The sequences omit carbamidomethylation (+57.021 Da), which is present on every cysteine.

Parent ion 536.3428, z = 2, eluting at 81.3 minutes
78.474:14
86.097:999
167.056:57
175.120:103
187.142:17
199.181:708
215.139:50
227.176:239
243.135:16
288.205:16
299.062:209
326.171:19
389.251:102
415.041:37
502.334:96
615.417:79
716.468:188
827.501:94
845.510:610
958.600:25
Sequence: LIETLLTLR
P(correct): 0.99
Modified residues: none; Calculated mass: 1070.6699 Da; Intensity explained: 90%; Source protein: UvrABC system protein A (uvrA, A0AAJ5VDV8); Position in protein: 540-548; Measured neutral mass: 1070.671 Da
Fragment matches:
- immonium L/I, 86.097
- y1, 175.120
- a2, 199.181
- internal-TL, 215.139
- b2, 227.176
- internal-IE, 243.135
- y2, 288.205
- y3, 389.251
- y4, 502.334
- y5, 615.417
- y6, 716.468
- y7-18, 827.501
- y7, 845.510
- y8, 958.600

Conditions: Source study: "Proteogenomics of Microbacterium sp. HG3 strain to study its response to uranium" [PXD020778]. Sample: Microbacterium sp. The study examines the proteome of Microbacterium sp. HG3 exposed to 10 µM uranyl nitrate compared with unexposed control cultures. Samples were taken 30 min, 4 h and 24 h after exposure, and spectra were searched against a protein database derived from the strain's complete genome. Sample conditions: strain: HG3. The peptides result from digestion with trypsin. The mass spectrometer was Q Exactive HF.